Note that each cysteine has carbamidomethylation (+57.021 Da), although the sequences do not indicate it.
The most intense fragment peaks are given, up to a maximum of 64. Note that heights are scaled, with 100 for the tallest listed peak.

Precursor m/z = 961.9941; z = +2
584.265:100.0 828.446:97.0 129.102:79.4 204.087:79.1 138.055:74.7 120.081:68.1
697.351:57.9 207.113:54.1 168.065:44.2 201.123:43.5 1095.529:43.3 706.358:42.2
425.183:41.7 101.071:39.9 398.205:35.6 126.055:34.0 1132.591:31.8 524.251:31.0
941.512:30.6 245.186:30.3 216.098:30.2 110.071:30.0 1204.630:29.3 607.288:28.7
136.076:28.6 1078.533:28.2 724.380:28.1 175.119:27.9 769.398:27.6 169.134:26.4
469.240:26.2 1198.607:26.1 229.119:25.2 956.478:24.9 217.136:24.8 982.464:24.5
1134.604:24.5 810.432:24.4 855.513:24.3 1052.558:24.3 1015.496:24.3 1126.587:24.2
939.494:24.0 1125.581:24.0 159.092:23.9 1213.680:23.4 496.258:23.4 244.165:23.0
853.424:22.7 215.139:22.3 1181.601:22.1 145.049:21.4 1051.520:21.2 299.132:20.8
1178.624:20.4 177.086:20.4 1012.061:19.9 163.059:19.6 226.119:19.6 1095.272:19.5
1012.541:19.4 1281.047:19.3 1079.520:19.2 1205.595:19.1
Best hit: FYNVTVEELPSNVADLL, 90%
PTMs: none | Chemical formula: C88H135N19O29 | Calculated monoisotopic mass: 1921.9673 Da | Mass error: +3.3 ppm | Bond coverage: 7 of 16 | Neutral mass: 1921.974 Da | Order taken from the database: F1-N3, T5-V6, P10-D15
Marked peaks:
mz,ion
120.081,immonium F
136.076,immonium Y
245.186,y2
398.205,int. PSNV
425.183,b3
469.240,int. PSNVA
496.258,a4
524.251,b4
584.265,int. PSNVAD
607.288,b5-H2O
706.358,b6-H2O
724.380,b6
810.432,y8-H2O
828.446,y8
853.424,b7
941.512,y9
982.464,b8
1052.558,y10-H2O
1095.529,b9
1181.601,y11-H2O

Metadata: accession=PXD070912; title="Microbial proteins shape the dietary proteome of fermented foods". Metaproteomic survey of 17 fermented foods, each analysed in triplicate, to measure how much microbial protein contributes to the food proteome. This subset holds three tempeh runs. Sample details: material: tempeh; extract: SDS lysate, S-Trap tryptic peptides. Proteins were digested with trypsin. Acquired on Orbitrap Exploris 480 with HCD.